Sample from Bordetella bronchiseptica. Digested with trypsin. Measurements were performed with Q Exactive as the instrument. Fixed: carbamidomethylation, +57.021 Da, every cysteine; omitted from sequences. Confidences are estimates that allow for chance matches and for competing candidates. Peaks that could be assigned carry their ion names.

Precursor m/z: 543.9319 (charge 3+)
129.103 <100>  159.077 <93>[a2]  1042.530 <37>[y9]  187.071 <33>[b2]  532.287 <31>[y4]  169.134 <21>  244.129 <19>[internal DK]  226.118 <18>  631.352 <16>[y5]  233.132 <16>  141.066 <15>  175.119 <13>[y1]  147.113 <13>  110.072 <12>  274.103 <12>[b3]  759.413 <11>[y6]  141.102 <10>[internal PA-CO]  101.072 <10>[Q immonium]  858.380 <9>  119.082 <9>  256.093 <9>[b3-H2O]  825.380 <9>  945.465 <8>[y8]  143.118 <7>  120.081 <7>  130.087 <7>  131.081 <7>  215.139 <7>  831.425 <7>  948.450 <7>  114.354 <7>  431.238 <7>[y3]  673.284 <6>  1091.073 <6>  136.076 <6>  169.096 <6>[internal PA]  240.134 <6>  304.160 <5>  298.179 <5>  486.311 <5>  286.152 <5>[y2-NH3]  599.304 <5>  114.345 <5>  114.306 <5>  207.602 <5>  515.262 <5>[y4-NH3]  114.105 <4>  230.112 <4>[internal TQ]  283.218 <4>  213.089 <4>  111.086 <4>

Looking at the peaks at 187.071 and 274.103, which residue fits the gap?
It works out to 87.032, which fits serine (S) (residue mass 87.032).

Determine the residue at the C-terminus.
Arginine, symbol R.

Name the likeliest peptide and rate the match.
DASADKPADQVTQQR (99%)